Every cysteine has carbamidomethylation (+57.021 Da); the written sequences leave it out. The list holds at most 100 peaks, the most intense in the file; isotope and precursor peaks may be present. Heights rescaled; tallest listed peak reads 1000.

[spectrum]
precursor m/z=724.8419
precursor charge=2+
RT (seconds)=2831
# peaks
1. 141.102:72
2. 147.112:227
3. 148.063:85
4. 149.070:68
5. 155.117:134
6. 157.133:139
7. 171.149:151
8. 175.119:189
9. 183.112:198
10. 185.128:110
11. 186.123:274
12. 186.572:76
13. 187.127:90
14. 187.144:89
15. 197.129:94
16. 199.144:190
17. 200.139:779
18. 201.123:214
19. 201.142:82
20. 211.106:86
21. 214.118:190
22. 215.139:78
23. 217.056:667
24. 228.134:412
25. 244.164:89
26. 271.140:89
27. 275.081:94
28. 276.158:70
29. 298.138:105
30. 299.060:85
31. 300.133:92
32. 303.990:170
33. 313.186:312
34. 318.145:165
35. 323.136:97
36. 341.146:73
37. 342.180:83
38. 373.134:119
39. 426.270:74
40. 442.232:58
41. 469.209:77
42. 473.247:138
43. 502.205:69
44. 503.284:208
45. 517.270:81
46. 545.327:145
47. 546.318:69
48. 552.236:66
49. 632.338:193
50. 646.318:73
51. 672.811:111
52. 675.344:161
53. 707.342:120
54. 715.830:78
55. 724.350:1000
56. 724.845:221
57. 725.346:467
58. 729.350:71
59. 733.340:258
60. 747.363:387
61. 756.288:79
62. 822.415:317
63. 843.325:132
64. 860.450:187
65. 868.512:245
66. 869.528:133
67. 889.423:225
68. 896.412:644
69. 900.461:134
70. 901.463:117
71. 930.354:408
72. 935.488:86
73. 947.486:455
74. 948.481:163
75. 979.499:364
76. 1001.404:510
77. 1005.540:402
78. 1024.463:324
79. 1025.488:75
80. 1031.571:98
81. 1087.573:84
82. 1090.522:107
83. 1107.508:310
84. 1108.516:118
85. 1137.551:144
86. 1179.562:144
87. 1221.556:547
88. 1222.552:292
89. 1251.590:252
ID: NINCSIDESLQR
Confidence: near certain, 99%
Molecular formula: C57H97N19O23S | Calculated mass: 1447.6725 Da | Error: -2.3 ppm | Share of listed intensity explained: 26% | From protein: Hydroxymethylglutaryl-CoA lyase, mitochondrial (HMGCL, Q29448) | Location: 138-149 | Organism: Bos taurus | Precursor neutral mass: 1447.669 Da | Stretches of unproven order: N1-I2, E8-Q11
Assigned peaks: y(1) = 175.119, y(5) = 632.338, y(6) = 747.363, y(7) = 860.450, y(8) = 947.486, y(9) = 1107.508, y(10) = 1221.556, b(2) = 228.134, b(3) = 342.180, b(4) = 502.205, y(6)-H2O = 729.350, b(2)-NH3 = 211.106, a(2) = 200.139, p-H2O^2+ = 715.830, p^2+ = 724.845, a(2) 13C = 201.142, y(9) 13C = 1108.516, y(10) 13C = 1222.552

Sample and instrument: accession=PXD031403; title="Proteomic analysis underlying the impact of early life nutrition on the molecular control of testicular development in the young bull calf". Organism: Bos taurus. Experimental condition: material: testes parenchyma. Proteolytic enzyme: trypsin. Spectra were acquired by HCD fragmentation; the instrument was Q Exactive.